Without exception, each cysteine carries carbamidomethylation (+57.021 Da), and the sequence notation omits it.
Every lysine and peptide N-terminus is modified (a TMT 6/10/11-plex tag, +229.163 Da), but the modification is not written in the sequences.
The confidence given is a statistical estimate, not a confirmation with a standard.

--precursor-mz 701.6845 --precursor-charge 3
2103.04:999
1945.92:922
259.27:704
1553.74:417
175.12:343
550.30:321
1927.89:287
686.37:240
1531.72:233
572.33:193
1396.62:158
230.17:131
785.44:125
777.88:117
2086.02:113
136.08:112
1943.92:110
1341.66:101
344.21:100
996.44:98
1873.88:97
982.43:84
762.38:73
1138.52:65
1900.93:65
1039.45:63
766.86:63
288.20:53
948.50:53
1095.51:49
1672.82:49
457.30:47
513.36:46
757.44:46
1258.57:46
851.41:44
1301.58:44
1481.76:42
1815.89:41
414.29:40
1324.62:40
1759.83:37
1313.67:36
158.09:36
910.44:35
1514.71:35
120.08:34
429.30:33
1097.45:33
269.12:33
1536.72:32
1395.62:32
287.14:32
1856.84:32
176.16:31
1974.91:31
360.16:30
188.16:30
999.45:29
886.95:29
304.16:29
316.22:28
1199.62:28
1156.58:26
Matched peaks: no ion series assigned
Peptide candidates: unidentified

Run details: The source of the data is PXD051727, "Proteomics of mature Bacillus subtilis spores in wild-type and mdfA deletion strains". Material from Bacillus subtilis PY79 was analysed. The digesting enzyme was trypsin. Instrument for these spectra: Orbitrap Fusion.